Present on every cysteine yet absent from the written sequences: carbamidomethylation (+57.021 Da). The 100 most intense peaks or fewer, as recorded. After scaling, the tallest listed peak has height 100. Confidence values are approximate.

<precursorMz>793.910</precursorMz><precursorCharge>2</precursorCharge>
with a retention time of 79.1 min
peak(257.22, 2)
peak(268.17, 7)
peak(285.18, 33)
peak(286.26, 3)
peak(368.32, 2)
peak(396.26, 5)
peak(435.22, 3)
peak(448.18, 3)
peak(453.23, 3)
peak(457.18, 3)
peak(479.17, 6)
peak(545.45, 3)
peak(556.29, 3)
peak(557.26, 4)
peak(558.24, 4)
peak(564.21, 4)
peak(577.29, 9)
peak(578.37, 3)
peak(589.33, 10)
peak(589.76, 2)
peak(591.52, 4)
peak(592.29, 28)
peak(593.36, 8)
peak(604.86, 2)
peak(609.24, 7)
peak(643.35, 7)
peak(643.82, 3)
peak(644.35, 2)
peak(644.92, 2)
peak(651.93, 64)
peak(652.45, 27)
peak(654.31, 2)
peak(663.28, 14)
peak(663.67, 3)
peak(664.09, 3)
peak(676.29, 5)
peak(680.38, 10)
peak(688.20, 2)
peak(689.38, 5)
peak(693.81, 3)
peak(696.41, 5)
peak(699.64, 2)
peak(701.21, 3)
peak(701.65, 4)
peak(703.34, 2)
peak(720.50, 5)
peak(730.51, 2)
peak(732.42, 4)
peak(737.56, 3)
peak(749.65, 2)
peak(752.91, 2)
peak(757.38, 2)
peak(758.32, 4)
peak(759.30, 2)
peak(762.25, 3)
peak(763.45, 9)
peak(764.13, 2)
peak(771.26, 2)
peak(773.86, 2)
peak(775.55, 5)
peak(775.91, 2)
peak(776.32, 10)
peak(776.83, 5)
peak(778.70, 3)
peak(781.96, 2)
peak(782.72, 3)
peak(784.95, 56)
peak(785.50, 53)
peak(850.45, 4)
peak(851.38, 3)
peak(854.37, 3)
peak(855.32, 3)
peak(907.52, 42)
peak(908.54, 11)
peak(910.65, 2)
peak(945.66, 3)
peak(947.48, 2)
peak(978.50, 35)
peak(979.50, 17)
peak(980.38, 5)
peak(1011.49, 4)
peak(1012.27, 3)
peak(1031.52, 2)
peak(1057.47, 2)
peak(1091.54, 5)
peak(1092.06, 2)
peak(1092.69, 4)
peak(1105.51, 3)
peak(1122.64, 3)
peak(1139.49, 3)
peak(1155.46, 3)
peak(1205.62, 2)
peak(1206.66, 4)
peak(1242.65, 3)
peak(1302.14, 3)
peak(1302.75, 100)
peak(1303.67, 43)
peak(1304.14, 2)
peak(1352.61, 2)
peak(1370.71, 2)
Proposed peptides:
1. QGVPNLAGSSVEMVAK (99%)
Modifications: none | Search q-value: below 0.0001 | Protein's organism: Prymnesium parvum | Neutral mass: 1585.805 Da | Residues whose order the peaks leave open: Q1-V3, M13-K16
Assigned peaks:
- y4, 448.18
- y5 +E, 577.29
- y6 +V, 676.29
- y7 +S, 763.45
- y8 +S, 850.45
- y9 +G, 907.52
- y10 +A, 978.50
- y11 +L, 1091.54
- y12 +N, 1205.62
- y13 +P, 1302.75
- y13++, 651.93
- b3 +QGV, 285.18
- b7, 680.38
- b8 +G, 737.56
- b12, 1139.49
- b3-NH3, 268.17
- b5-NH3, 479.17
- b6-NH3, 592.29
- b7-NH3, 663.28
- b12-NH3, 1122.64
- b14-NH3, 1352.61
- a3, 257.22
- a13, 1242.65
- precursor-H2O++, 784.95
- y5 M+1, 578.37
- b6-NH3 M+1, 593.36
- y9 M+1, 908.54
- y10 M+1, 979.50
- y13 M+1, 1303.67

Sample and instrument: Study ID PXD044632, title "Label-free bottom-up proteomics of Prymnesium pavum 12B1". The sample was sourced from Prymnesium parvum. Sample conditions: strain: 12B1; material: lyophilized cell pellet; extract: tryptic peptides (urea/SDS lysate). Digestion protease: trypsin. Acquired on Orbitrap Fusion with CID. Expect fragment mass errors of up to 0.5 m/z.